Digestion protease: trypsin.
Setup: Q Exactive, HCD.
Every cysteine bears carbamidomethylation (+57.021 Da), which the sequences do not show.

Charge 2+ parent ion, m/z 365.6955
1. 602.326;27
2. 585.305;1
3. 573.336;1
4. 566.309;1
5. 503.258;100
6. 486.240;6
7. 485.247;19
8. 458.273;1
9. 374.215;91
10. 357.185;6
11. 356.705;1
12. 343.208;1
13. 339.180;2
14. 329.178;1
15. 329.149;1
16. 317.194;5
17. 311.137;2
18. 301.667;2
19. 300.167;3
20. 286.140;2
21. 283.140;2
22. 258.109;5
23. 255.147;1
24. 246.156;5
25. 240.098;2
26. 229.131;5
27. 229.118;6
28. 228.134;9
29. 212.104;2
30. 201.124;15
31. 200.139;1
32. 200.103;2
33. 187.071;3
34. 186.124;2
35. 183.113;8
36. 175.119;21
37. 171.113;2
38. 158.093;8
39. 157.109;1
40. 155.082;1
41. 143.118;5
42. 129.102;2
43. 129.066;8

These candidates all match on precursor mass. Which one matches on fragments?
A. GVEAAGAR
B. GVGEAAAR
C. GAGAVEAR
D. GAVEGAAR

D, that is, GAVEGAAR. b and y ions matched to peaks: 4 for A, 3 for B, 5 for C and 9 for D.

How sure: 0.99
Peak assignments: 175.119 (y1); 246.156 (y2); 317.194 (y3); 374.215 (y4); 503.258 (y5); 602.326 (y6); 301.667 (y6^2+); 129.066 (b2); 228.134 (b3); 157.109 (y1-H2O); 158.093 (y1-NH3); 229.131 (y2-NH3); 300.167 (y3-NH3); 485.247 (y5-H2O); 585.305 (y6-NH3); 200.139 (a3); 357.185 (prec-NH3^2+); 143.118 (int(AV-CO)); 171.113 (int(AV)); 187.071 (int(EG)); 200.103 (int(GAA)); 201.124 (int(VE-CO)); 229.118 (int(VE)); 240.098 (int(EGA-H2O)); 258.109 (int(EGA)); 286.140 (int(VEG))